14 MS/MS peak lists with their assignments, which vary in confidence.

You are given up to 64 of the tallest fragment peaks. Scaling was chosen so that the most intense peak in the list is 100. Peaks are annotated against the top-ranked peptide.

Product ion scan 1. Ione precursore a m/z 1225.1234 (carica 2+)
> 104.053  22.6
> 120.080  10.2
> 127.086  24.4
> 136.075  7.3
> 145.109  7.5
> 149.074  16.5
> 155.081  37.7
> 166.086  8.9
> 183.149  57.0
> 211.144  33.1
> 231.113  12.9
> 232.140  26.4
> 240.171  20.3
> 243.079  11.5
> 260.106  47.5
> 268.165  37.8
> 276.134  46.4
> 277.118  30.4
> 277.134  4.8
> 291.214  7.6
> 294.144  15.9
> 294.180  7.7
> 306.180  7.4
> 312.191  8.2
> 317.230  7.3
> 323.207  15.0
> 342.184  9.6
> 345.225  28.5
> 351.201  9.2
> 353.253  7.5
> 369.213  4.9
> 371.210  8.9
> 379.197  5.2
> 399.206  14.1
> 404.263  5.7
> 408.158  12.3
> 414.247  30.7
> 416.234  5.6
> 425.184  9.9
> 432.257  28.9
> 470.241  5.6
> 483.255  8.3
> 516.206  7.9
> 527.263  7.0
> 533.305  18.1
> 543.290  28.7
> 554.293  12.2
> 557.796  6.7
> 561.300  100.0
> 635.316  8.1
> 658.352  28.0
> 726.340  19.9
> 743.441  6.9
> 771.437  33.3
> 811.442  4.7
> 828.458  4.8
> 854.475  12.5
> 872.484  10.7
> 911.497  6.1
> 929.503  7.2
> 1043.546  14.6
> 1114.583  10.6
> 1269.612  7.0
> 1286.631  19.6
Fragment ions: 166.086: y1, 294.144: y2, 425.184: y3, 635.316: y5, 232.140: b1, 345.225: b2, 432.257: b3, 561.300: b4, 658.352: b5, 771.437: b6, 872.484: b7, 929.503: b8, 1043.546: b9, 1114.583: b10, 1286.631: b12, 276.134: y2-H2O, 277.118: y2-NH3, 408.158: y3-NH3, 414.247: b3-H2O, 543.290: b4-H2O, 854.475: b7-H2O, 911.497: b8-H2O, 1269.612: b12-NH3, 317.230: a2, 404.263: a3, 533.305: a4, 743.441: a6, 127.086: internal GP-CO, 155.081: internal GP, 183.149: internal PL-CO, 211.144: internal PL, 260.106: internal MQ, 268.165: internal IGP, 294.180: internal PLT-H2O, 312.191: internal PLT, 342.184: internal PIM, 369.213: internal PLTG, 399.206: internal GPIM, 470.241: internal PIMQ, 483.255: internal PLTGN, 554.293: internal PLTGNA, 104.053: imm(M), 120.080: imm(F), 145.109: whole tag
Candidate: [+144.1021]-SLSEPLTGNAGDISGTIGPIMQF (very strong)
Cleavages seen: 15 of 22

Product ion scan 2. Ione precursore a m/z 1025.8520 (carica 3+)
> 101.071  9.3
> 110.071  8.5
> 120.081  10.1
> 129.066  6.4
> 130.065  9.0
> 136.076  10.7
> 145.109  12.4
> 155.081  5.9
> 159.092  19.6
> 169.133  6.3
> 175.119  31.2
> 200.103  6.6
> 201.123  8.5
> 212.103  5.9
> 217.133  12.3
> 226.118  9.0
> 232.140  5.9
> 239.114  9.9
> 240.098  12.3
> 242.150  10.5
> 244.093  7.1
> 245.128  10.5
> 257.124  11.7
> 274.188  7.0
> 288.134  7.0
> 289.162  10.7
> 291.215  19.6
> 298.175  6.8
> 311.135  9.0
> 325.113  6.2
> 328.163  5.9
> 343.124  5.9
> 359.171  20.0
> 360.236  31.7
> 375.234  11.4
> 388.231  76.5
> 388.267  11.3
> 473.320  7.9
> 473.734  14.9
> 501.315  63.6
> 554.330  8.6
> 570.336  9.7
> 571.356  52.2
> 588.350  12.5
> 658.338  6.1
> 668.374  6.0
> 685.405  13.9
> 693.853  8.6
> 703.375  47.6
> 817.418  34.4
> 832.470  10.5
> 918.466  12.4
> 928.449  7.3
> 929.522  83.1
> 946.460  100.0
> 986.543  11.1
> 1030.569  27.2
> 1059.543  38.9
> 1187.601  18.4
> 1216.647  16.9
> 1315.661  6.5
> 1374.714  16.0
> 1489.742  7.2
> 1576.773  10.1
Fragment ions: 175.119: y1, 274.188: y2, 375.234: y3, 571.356: y5, 685.405: y6, 832.470: y7, 929.522: y8, 1030.569: y9, 1216.647: y10, 1374.714: y12, 1489.742: y13, 1576.773: y14, 232.140: b1, 289.162: b2, 388.231: b3, 501.315: b4, 588.350: b5, 703.375: b6, 817.418: b7, 946.460: b8, 1059.543: b9, 1187.601: b10, 1315.661: b11, 554.330: y5-NH3, 668.374: y6-NH3, 570.336: b5-H2O, 928.449: b8-H2O, 360.236: a3, 473.320: a4, 918.466: a8, 200.103: internal QA, 201.123: internal IS, 212.103: internal NP, 217.133: internal PF-CO, 242.150: internal LQ, 244.093: internal NE, 245.128: internal PF, 257.124: internal QQ, 288.134: internal TW, 298.175: internal PVT, 328.163: internal QQA, 359.171: internal PFN, 101.071: imm(Q), 120.081: imm(F), 159.092: imm(W), 145.109: whole tag
Candidate: [+144.1021]-SGVISDNELQQALSN[+0.9840]GTWTPFNPVTVR (strong)
Cleavages seen: 23 of 26
Source protein: Programmed cell death protein 6 (Pdcd6, P12815)
Organism: Mus musculus

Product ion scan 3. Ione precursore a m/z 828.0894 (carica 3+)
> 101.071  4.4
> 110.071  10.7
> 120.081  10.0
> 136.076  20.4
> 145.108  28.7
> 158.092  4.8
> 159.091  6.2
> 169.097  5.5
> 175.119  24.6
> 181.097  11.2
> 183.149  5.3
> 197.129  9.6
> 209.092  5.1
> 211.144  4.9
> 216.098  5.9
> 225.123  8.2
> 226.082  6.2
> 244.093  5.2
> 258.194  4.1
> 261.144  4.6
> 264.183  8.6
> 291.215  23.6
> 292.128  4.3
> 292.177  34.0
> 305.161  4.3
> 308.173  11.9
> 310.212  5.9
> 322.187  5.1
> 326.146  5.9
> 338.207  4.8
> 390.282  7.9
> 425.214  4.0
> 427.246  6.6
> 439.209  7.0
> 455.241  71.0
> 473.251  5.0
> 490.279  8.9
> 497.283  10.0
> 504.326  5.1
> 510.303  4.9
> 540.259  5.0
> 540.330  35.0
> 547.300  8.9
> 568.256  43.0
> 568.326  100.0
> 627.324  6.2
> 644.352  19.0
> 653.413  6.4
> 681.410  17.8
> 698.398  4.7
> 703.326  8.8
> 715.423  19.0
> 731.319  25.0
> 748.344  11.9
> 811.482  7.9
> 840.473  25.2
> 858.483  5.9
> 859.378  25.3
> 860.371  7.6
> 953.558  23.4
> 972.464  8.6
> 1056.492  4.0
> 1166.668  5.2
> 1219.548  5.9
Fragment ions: 175.119: y1, 322.187: y2, 490.279: y4, 547.300: y5, 644.352: y6, 840.473: y8, 953.558: y9, 1166.668: y11, 308.173: b1, 439.209: b2, 568.256: b3, 731.319: b4, 859.378: b5, 972.464: b6, 158.092: y1-NH3, 305.161: y2-NH3, 473.251: y4-NH3, 627.324: y6-NH3, 1056.492: b7-NH3, 540.259: a3, 703.326: a4, 310.212: internal ILT[-18.0106], 101.071: imm(Q), 120.081: imm(F), 136.076: imm(Y), 145.108: whole tag
Candidate: [+144.1021]-YMEYQLTNENVILT[-18.0106]PGPAFR (strong)
Cleavages seen: 14 of 19
Source protein: Cytosolic 5'-nucleotidase 1B (Nt5c1b, Q91YE9)
Organism: Mus musculus

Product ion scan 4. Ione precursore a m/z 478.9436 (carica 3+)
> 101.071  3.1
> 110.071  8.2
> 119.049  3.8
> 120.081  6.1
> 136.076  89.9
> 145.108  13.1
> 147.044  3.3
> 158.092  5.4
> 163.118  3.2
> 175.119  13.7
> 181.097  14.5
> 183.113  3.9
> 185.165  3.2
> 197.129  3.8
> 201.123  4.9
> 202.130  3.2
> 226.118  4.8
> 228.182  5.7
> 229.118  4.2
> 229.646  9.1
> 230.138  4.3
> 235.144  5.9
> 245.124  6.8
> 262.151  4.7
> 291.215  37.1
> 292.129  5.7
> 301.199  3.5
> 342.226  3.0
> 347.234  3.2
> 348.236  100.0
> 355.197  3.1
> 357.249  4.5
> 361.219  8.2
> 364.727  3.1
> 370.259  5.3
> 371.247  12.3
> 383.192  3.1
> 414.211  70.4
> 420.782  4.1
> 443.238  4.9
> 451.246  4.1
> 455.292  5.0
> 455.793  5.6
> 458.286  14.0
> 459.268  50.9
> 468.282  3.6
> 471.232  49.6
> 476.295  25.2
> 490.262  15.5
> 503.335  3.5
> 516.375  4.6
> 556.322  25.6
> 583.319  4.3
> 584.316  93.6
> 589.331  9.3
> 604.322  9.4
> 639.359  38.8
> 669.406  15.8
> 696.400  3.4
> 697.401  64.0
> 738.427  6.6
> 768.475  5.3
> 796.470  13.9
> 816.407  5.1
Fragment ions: 291.215: y1, 348.236: y2, 476.295: y3, 639.359: y4, 738.427: y5, 202.130: b1, 414.211: b3, 471.232: b4, 584.316: b5, 697.401: b6, 796.470: b7, 458.286: y3-H2O, 459.268: y3-NH3, 230.138: y3-NH3++, 443.238: a4, 556.322: a5, 669.406: a6, 768.475: a7, 292.129: internal YQ, 383.192: internal PN[+0.9840]GL, 101.071: imm(Q), 136.076: imm(Y), 145.108: whole tag
Candidate: [+144.1021]-GPN[+0.9840]GLLVYQGK[+144.1021] (very strong)
Cleavages seen: 9 of 10
Source protein: NADH-cytochrome b5 reductase 3 (Cyb5r3, Q9DCN2)
Organism: Mus musculus

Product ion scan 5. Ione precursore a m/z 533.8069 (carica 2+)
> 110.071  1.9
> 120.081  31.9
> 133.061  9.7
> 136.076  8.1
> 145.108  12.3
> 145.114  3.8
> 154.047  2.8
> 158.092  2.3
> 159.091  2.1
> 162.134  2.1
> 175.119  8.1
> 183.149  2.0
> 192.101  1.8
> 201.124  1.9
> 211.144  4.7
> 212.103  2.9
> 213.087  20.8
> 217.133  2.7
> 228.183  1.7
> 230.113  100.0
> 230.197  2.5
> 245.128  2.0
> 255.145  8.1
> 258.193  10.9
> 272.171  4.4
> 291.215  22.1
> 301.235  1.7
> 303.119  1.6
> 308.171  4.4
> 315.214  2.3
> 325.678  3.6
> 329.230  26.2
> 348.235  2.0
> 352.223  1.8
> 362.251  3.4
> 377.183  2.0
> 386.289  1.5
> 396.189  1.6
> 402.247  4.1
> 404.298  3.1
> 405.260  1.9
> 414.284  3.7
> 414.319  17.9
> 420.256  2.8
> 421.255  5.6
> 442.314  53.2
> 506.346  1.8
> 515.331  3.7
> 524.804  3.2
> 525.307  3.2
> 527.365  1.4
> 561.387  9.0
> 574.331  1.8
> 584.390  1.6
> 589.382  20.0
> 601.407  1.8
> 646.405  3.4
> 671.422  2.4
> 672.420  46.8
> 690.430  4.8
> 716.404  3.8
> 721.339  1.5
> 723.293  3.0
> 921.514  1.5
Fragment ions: 133.061: y1, 230.113: y2, 377.183: y3, 258.193: b1, 329.230: b2, 442.314: b3, 589.382: b4, 690.430: b5, 212.103: y2-H2O, 213.087: y2-NH3, 672.420: b5-H2O, 230.197: a1, 301.235: a2, 414.319: a3, 561.387: a4, 524.804: precursor-H2O++, 217.133: internal FP-CO, 245.128: internal FP, 396.189: internal FTF, 120.081: imm(F), 145.108: whole tag, 525.307: precursor-H2O++ M+1
Candidate: [+144.1021]-LALFTFPN (very strong)
Cleavages seen: 7 of 7
Source protein: Zona pellucida sperm-binding protein 3 receptor (Zp3r, Q60736)
Organism: Mus musculus

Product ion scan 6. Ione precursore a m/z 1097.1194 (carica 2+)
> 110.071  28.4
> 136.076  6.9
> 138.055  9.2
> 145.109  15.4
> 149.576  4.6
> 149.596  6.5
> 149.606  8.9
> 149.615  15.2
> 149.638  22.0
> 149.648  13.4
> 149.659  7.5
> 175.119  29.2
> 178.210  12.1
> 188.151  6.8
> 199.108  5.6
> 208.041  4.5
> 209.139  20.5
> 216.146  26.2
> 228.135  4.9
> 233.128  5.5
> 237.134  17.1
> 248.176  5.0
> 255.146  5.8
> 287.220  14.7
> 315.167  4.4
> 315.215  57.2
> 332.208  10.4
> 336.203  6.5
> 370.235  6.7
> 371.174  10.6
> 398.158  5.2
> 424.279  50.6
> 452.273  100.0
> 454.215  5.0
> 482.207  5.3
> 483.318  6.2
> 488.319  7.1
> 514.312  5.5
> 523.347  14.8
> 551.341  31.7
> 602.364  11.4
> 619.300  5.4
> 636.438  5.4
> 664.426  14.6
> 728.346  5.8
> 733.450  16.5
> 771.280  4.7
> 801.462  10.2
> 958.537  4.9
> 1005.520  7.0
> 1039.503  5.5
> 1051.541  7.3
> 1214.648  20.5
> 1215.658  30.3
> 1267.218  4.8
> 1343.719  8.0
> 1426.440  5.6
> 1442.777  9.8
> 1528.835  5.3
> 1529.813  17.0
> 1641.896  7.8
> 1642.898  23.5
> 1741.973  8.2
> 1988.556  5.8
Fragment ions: 175.119: y1, 488.319: y4, 602.364: y5, 1214.648: y10, 1343.719: y11, 1442.777: y12, 1529.813: y13, 1642.898: y14, 1741.973: y15, 216.146: b1, 315.215: b2, 452.273: b3, 551.341: b4, 664.426: b5, 733.450: b6-H2O, 188.151: a1, 287.220: a2, 424.279: a3, 523.347: a4, 209.139: internal VH-CO, 228.135: internal NL, 237.134: internal VH, 315.167: internal NLS, 336.203: internal VHV, 371.174: internal PLC[+57.0215], 110.071: imm(H), 145.109: whole tag, 1215.658: y10 M+1
Candidate: [+144.1021]-AVHVLSVQ[+0.9840]PLC[+57.0215]LENLSLR (very weak); else [+144.1021]-AVHVLSVQPLC[+57.0215]LEN[+0.9840]LSLR (very weak)

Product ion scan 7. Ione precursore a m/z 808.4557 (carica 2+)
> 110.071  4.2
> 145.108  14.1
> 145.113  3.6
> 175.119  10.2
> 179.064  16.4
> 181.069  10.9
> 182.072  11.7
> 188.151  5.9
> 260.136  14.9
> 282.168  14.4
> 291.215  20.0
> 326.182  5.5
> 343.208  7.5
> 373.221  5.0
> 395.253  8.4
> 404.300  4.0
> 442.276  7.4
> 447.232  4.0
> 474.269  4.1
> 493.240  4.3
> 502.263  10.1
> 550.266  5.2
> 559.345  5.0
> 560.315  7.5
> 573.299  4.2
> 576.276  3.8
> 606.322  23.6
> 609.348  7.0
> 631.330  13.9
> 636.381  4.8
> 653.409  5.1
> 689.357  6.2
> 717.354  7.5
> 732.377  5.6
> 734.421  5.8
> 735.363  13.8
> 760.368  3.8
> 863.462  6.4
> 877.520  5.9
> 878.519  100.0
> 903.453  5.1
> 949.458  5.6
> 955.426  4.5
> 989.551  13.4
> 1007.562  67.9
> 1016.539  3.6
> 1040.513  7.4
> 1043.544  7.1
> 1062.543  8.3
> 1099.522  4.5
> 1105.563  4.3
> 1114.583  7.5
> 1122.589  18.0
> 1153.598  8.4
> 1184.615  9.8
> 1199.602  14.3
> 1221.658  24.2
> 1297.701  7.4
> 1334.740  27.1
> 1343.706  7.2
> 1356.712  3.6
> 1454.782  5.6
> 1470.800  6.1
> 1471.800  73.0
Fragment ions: 291.215: y1, 404.300: y2, 1007.562: y7, 1122.589: y8, 1221.658: y9, 1334.740: y10, 282.168: b1, 395.253: b2, 609.348: b4, 760.368: b5, 1099.522: b8, 550.266: b8++, 989.551: y7-H2O, 1105.563: y8-NH3, 732.377: a5, 110.071: imm(H), 145.108: whole tag
Candidate: [+144.1021]-HLVDEPQNLIK[+144.1021], carrying a sodium ion in place of a proton (+21.982 Da) at an undetermined site (strong)
Source protein: Albumin (ALB, P02769)
Organism: Bos taurus

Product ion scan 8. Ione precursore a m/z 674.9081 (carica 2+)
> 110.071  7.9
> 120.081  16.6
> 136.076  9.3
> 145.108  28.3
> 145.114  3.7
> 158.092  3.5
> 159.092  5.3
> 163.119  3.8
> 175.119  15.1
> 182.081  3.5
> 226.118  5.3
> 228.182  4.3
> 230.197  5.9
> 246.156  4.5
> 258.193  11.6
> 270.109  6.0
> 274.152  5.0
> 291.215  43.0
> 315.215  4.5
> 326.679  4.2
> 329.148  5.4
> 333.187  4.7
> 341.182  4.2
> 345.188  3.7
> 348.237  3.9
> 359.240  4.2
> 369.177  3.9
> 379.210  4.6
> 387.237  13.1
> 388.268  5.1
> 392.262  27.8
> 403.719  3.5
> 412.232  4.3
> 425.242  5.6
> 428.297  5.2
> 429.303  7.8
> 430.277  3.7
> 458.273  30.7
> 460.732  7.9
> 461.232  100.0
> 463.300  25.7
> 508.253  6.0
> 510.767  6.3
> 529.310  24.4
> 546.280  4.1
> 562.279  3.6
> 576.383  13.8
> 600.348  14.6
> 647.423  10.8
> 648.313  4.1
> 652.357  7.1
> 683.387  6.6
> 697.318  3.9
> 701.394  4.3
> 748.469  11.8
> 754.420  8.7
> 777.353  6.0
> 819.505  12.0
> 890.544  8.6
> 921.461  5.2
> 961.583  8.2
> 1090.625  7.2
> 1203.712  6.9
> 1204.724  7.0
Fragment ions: 291.215: y1, 392.262: y2, 463.300: y3, 576.383: y4, 647.423: y5, 748.469: y6, 819.505: y7, 890.544: y8, 961.583: y9, 1090.625: y10, 258.193: b1, 387.237: b2, 458.273: b3, 529.310: b4, 600.348: b5, 701.394: b6, 683.387: b6-H2O, 754.420: b7-H2O, 230.197: a1, 359.240: a2, 430.277: a3, 145.108: whole tag
Candidate: [+144.1021]-LEAAATALATK[+144.1021] selected as M+1 (very strong)
Cleavages seen: 10 of 10
Source protein: Large ribosomal subunit protein uL4 (Rpl4, Q9D8E6)
Organism: Mus musculus

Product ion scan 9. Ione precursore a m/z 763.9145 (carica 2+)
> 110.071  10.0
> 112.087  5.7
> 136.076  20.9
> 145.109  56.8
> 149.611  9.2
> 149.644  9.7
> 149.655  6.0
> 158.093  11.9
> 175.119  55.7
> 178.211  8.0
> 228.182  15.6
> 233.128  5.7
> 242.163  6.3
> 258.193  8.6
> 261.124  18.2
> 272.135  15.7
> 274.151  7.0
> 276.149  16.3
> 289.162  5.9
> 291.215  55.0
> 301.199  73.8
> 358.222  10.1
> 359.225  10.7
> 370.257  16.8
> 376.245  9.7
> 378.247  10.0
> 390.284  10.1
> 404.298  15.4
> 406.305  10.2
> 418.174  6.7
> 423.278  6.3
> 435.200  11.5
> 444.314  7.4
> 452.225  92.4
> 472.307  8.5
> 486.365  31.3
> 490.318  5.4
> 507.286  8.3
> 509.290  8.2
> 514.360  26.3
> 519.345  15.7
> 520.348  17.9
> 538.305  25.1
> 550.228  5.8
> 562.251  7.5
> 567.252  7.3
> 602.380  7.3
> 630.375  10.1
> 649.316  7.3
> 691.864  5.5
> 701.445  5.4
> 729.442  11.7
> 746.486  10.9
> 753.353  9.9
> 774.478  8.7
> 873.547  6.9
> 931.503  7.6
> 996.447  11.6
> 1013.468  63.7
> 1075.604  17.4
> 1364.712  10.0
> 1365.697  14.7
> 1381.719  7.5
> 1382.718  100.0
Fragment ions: 175.119: y1, 289.162: y2, 452.225: y3, 567.252: y4, 753.353: y6, 1013.468: y8, 242.163: b1, 514.360: b2, 774.478: b4, 873.547: b5, 1075.604: b7, 538.305: b7++, 158.093: y1-NH3, 272.135: y2-NH3, 435.200: y3-NH3, 550.228: y4-NH3, 996.447: y8-NH3, 486.365: a2, 746.486: a4, 562.251: internal PYVSD, 112.087: imm(R-NH3), 136.076: imm(Y), 145.109: whole tag
Candidate: [+144.1021]-PK[+144.1021]PYVSDYNR (very strong)
Cleavages seen: 8 of 9
Source protein: Sperm microtubule associated protein 2 (Spmap2, Q9JMB1)
Organism: Mus musculus

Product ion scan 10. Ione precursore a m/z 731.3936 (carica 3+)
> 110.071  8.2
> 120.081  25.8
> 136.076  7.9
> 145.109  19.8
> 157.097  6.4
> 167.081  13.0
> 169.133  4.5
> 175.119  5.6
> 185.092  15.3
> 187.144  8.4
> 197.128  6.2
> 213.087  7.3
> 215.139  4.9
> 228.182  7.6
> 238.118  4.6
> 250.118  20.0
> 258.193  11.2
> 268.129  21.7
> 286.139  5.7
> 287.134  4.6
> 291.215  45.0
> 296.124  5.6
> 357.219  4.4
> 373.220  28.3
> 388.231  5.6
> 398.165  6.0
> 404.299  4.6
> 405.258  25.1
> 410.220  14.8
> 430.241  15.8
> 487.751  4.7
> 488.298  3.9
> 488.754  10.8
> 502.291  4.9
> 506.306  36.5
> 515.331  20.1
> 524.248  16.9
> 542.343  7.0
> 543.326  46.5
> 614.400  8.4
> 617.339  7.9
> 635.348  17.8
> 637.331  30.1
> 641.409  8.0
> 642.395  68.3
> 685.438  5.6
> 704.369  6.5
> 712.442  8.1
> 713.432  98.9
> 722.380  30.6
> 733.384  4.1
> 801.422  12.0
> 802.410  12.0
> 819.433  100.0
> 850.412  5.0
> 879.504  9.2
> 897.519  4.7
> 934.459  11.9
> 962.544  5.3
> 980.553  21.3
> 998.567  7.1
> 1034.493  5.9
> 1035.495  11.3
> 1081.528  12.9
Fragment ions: 291.215: y1, 405.258: y2, 506.306: y3, 635.348: y4, 722.380: y5, 819.433: y6, 410.220: y6++, 934.459: y7, 1081.528: y8, 258.193: b1, 373.220: b2, 430.241: b3, 543.326: b4, 642.395: b5, 713.432: b6, 897.519: b8, 998.567: b9, 388.231: y2-NH3, 488.298: y3-H2O, 617.339: y4-H2O, 704.369: y5-H2O, 801.422: y6-H2O, 802.410: y6-NH3, 879.504: b8-H2O, 980.553: b9-H2O, 515.331: a4, 614.400: a5, 685.438: a6, 157.097: internal PS-CO, 167.081: internal PS-H2O, 185.092: internal PS, 187.144: internal TI-CO, 197.128: internal TI-H2O, 213.087: internal DP, 215.139: internal TI, 286.139: internal N[+0.9840]GI, 120.081: imm(F), 145.109: whole tag
Candidate: [+144.1021]-IN[+0.9840]GIVAPSTIFDPSETNK[+144.1021] (very strong)
Cleavages seen: 16 of 17
Source protein: Solute carrier family 22 member 21 (Slc22a21, Q9WTN6)
Organism: Mus musculus

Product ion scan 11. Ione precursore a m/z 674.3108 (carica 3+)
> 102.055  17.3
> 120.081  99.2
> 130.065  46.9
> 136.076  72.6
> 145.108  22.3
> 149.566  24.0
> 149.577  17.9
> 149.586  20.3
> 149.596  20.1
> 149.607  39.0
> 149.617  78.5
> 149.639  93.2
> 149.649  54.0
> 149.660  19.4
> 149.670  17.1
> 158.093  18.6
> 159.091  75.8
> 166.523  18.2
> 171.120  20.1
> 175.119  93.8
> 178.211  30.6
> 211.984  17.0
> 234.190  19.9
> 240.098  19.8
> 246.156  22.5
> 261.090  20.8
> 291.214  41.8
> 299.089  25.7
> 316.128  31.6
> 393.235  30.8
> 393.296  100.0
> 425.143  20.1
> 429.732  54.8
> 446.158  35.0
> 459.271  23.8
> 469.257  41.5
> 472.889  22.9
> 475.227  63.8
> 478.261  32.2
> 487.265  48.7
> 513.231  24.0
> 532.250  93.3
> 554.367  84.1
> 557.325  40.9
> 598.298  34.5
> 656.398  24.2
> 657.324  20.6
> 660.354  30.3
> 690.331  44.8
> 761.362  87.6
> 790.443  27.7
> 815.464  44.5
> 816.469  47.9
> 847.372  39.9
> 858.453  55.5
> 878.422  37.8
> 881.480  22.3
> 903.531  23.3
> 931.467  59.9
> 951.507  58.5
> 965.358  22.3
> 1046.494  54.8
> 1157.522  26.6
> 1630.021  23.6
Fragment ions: 175.119: y1, 469.257: y3, 598.298: y4, 761.362: y5, 931.467: y7, 1046.494: y8, 475.227: b3, 532.250: b4, 847.372: b6, 158.093: y1-NH3, 1157.522: y9-NH3, 102.055: imm(E), 120.081: imm(F), 136.076: imm(Y), 159.091: imm(W), 145.108: whole tag
Candidate: [+144.1021]-NSEGWEQN[+0.9840]GLYEFFR (strong)
Cleavages seen: 9 of 14
Source protein: Calcium homeostasis endoplasmic reticulum protein (Cherp, Q8CGZ0)
Organism: Mus musculus

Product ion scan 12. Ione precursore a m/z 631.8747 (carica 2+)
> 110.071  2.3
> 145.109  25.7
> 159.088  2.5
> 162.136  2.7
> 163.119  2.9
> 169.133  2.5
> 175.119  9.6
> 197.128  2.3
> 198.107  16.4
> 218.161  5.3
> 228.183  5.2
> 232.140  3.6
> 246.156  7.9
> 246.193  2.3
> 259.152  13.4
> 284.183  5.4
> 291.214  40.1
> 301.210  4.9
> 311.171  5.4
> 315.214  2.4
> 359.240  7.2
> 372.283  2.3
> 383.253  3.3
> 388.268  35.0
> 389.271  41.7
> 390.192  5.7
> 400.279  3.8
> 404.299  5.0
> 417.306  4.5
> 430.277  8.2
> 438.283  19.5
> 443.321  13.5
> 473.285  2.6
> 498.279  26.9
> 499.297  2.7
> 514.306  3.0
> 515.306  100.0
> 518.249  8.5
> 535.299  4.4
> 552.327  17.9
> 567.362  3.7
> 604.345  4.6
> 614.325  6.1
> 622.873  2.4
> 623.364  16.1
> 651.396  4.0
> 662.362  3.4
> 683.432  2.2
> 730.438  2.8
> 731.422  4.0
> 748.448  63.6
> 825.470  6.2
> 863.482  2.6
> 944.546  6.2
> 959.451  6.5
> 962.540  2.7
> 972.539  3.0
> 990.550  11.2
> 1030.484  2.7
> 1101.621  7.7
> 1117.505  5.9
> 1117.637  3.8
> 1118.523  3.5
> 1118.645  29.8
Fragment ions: 291.214: y1, 438.283: y2, 552.327: y3, 651.396: y4, 748.448: y5, 863.482: y6, 962.540: y7, 301.210: b1, 400.279: b2, 515.306: b3, 825.470: b6, 972.539: b7, 535.299: y3-NH3, 731.422: y5-NH3, 383.253: b2-NH3, 498.279: b3-NH3, 372.283: a2, 944.546: a7, 622.873: precursor-H2O++, 623.364: precursor-NH3++, 169.133: internal PV-CO, 197.128: internal PV, 311.171: internal PVN, 145.109: whole tag
Candidate: [+144.1021]-RVDPVNFK[+144.1021] (very strong)
Cleavages seen: 7 of 7

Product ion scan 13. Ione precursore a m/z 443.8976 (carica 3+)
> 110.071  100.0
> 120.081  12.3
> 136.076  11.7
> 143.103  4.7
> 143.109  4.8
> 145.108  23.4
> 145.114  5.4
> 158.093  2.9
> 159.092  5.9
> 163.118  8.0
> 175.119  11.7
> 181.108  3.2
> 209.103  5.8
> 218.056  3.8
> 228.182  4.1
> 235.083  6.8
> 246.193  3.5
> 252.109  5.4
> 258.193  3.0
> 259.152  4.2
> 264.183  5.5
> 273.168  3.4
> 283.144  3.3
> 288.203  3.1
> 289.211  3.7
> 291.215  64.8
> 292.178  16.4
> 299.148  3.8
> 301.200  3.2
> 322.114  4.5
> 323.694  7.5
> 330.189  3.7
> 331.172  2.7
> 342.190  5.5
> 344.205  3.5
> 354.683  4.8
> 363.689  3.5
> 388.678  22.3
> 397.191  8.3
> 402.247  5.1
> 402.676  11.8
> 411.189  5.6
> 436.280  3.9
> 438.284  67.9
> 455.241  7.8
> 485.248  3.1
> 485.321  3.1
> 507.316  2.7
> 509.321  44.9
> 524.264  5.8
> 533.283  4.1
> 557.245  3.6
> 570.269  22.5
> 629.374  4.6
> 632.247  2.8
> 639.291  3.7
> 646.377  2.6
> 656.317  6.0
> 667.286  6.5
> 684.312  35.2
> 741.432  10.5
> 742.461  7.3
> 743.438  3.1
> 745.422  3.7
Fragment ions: 291.215: y1, 438.284: y2, 509.321: y3, 646.377: y4, 323.694: y4++, 292.178: b1, 455.241: b2, 570.269: b3, 684.312: b4, 411.189: b5++, 667.286: b4-NH3, 402.676: b5-NH3++, 264.183: a1, 656.317: a4, 181.108: internal HA-CO, 209.103: internal HA, 252.109: internal NH, 110.071: imm(H), 120.081: imm(F), 136.076: imm(Y), 145.108: whole tag
Candidate: [+144.1021]-FYN[+0.9840]NHAFK[+144.1021] (very strong)
Cleavages seen: 7 of 7
Source protein: Sperm surface protein Sp17 (Spa17, Q62252)
Organism: Mus musculus

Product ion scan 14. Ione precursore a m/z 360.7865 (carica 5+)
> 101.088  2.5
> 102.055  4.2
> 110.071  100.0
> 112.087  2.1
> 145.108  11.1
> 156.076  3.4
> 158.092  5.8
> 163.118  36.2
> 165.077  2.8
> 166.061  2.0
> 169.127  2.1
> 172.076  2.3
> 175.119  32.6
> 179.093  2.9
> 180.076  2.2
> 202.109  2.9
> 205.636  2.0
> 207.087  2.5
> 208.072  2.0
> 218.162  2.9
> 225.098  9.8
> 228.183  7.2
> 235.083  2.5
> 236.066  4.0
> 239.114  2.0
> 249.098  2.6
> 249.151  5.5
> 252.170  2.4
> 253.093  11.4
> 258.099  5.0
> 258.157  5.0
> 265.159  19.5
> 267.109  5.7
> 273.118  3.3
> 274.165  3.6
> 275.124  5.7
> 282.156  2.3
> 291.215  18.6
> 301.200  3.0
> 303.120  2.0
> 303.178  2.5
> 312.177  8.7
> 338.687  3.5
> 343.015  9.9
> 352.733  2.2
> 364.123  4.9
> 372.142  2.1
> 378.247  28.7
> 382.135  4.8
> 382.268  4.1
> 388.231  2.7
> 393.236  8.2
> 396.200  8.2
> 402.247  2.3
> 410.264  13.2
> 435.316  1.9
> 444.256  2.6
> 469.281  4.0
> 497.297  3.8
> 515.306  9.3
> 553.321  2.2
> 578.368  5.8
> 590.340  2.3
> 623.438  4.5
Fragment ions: 291.215: y1, 378.247: y2, 515.306: y3, 258.157: y3++, 410.264: b2, 205.636: b2++, 274.165: b3++, 338.687: b4++, 396.200: b5++, 497.297: y3-H2O, 249.151: y3-H2O++, 393.236: b2-NH3, 265.159: b3-H2O++, 382.268: a2, 207.087: internal HS-H2O, 225.098: internal HS, 239.114: internal HE-CO, 249.098: internal HE-H2O, 253.093: internal DH, 267.109: internal HE, 275.124: internal HH, 364.123: internal HED-H2O, 382.135: internal HED, 102.055: imm(E), 110.071: imm(H), 145.108: whole tag
Candidate: K[+144.1021]HHEDEIDHHSK[+144.1021] (weak); else [+144.1021]-KHHEDEIDHHSK[+144.1021] (very weak)

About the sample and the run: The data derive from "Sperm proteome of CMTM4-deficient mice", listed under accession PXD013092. The sample is from Mus musculus. Sample conditions: material: sperm; itraq mix: Cmtm4 knockout and wild type. Protease for the digest: trypsin. Instrument for these spectra: Q Exactive.